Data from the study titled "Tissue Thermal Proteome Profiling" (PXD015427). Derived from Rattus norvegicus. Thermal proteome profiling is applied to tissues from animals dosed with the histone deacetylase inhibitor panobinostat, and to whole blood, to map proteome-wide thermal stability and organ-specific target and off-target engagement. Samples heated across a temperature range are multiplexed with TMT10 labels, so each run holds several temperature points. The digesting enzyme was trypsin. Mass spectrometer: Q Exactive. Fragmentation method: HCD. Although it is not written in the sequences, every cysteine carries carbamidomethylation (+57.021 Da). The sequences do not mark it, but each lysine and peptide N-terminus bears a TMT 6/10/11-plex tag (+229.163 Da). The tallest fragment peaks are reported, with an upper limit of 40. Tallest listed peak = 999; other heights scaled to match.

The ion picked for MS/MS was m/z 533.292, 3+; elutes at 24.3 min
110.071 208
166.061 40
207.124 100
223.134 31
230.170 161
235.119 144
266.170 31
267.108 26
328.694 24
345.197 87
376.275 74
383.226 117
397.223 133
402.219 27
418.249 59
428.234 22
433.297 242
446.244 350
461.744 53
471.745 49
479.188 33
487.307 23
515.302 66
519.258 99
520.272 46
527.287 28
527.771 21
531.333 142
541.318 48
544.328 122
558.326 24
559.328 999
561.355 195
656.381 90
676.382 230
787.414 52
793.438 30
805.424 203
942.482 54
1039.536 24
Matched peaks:
y1+ 376.275
y2+ 433.297
y3+ 561.355
y4+ 676.382
y5+ 805.424
y6+ 942.482
y6++ 471.745
y7+ 1039.536
y7++ 520.272
b1+ 345.197
b2+ 446.244
b3+ 559.328
b4+ 656.381
b5+ 793.438
b5++ 397.223
b6++ 461.744
b7++ 519.258
y3-NH3+ 544.328
y5-H2O+ 787.414
b2-H2O+ 428.234
b3-H2O+ 541.318
a2+ 418.249
a3+ 531.333
precursor-H2O+++ 527.287
int PH-CO 207.124
int PH 235.119
int HE 267.108
int PHED 479.188
imm(H) 110.071
tag ion 230.170
Candidate sequences:
1. DTLPHEDQGK [almost certain]
Calculated mass: 1596.8513 Da
Matched intensity: 91%
Bonds covered: 9 of 9
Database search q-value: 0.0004
Observed mass: 1596.854 Da